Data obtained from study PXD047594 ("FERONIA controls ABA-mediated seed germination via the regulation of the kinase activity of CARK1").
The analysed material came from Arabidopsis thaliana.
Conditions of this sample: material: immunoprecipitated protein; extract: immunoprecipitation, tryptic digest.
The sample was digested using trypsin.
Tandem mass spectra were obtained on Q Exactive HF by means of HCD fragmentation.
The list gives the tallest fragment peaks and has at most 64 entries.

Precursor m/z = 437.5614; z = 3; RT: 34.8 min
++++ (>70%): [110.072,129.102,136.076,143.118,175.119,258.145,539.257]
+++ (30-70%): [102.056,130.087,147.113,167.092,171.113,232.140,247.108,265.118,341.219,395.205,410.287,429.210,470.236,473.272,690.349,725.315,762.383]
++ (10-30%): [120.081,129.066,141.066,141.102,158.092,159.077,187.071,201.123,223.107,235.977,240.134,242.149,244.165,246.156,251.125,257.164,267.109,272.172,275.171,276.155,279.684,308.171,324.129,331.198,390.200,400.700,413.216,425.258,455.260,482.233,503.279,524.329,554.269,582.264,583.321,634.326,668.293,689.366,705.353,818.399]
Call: GSKSLIGEGSYGR
Est. probability: 0.99
Theoretical neutral mass: 1309.6626 Da
Precursor mass error: -0.2 ppm
Cleavages seen: 8 of 12
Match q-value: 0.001
Neutral mass: 1309.662 Da
Termini: one end was not made by the enzyme
Residues the ladder does not order: G1-L5
Labelled peaks: 136.08 -> imm(Y), 539.26 -> y5, 175.12 -> y1, 102.06 -> imm(E), 232.14 -> y2, 395.21 -> y3, 473.27 -> b5, 725.32 -> y7, 455.26 -> b5-H2O, 158.09 -> y1-NH3, 482.23 -> y4, 668.29 -> y6